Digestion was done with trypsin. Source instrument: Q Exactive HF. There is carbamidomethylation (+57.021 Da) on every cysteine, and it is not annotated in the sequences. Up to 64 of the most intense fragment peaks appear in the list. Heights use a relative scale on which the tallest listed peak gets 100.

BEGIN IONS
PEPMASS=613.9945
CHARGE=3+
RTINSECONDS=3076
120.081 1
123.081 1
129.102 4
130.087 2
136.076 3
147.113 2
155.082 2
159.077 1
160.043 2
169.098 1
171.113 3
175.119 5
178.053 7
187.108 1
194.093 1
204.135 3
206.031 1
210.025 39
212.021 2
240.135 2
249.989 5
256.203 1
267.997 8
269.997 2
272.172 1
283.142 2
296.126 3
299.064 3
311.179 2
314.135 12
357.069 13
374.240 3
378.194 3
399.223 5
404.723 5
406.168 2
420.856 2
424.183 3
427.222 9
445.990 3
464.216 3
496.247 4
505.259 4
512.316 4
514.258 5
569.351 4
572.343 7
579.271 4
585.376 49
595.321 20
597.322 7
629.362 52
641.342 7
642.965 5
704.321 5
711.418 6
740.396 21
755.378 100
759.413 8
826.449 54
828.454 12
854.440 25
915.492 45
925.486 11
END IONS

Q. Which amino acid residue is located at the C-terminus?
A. The residue is lysine (K).

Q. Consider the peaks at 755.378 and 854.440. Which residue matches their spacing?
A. That is a gap of 99.062, so it matches valine (V) (residue mass 99.068).

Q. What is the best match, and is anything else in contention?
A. DQRLGANVASAQGPTGLGK - high, 99%

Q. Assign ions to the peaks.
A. y1 147.113, y2 204.135, y4 374.240, y6 572.343, y7 629.362, y9 828.454, y10 915.492, b6 641.342, b7 755.378, b7++ 378.194, b8 854.440, b9 925.486, y1-H2O 129.102, y1-NH3 130.087, y2-NH3 187.108, y8-NH3 740.396, b4-NH3 496.247, a8 826.449, internal GP 155.082, internal AS 159.077, internal LG 171.113, internal QGP 283.142